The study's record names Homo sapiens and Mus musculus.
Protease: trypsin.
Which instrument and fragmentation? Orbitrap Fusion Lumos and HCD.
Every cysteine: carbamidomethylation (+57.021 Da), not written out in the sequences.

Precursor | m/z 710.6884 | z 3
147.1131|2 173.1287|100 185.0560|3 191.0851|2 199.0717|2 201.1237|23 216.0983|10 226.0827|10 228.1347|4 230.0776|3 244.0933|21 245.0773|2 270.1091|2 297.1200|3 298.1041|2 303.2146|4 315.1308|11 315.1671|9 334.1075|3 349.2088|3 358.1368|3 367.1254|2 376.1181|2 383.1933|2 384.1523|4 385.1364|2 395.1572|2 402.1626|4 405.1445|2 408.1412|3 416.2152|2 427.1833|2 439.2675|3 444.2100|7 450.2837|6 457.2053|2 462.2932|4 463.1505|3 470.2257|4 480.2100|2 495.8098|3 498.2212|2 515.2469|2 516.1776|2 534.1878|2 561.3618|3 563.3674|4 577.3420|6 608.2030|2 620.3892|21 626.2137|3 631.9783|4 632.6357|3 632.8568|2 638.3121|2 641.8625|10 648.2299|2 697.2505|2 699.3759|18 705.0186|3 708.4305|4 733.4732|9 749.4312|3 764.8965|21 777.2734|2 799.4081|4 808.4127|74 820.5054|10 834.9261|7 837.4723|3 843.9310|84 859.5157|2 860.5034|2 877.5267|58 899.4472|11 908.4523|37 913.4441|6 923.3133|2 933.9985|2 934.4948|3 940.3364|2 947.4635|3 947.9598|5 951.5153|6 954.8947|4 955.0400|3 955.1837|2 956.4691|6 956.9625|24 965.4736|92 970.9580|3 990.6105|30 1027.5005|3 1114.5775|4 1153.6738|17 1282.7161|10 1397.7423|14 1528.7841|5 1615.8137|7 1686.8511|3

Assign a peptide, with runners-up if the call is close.
SLNEASMDEYLGSLGLFRK, firm

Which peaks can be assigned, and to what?
y(1) at 147.1131, y(2) at 303.2146, y(3) at 450.2837, y(4) at 563.3674, y(5) at 620.3892, y(6) at 733.4732, y(7) at 820.5054, y(8) at 877.5267, y(8)^2+ at 439.2675, y(9) at 990.6105, y(9)^2+ at 495.8098, y(10) at 1153.6738, y(10)^2+ at 577.3420, y(11) at 1282.7161, y(11)^2+ at 641.8625, y(12) at 1397.7423, y(12)^2+ at 699.3759, y(13) at 1528.7841, y(13)^2+ at 764.8965, y(14) at 1615.8137, y(14)^2+ at 808.4127, y(15) at 1686.8511, y(15)^2+ at 843.9310, y(16)^2+ at 908.4523, y(17)^2+ at 965.4736, b(2) at 201.1237, b(3) at 315.1671, b(4) at 444.2100, b(5) at 515.2469, y(8)-18 at 859.5157, y(8)-17 at 860.5034, y(11)-18^2+ at 632.8568, y(14)-18^2+ at 799.4081, y(15)-18^2+ at 834.9261, y(16)-18^2+ at 899.4472, y(17)-18^2+ at 956.4691, y(17)-17^2+ at 956.9625, b(4)-17 at 427.1833, b(5)-17 at 498.2212, a(2) at 173.1287, a(4) at 416.2152, precursor-17^3+ at 705.0186, int(NE-28) at 216.0983, int(NE-18) at 226.0827, int(LN) at 228.1347, int(NE) at 244.0933, int(DE) at 245.0773, int(NEA-18) at 297.1200, int(NEA) at 315.1308, int(SMD) at 334.1075, int(MDE) at 376.1181, int(NEAS) at 402.1626, int(ASMD) at 405.1445, int(DEY) at 408.1412, int(SMDE) at 463.1505

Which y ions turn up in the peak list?
y1, y2, y3, y4, y5, y6, y7, y8, y9, y10, y11, y12, y13, y14, y15, y16 and y17.

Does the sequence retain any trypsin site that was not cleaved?
1, namely after R18.

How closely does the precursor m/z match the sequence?
By calculation the m/z is 710.6894, which means an error of -1.4 ppm.

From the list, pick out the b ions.
b2, b3, b4 and b5.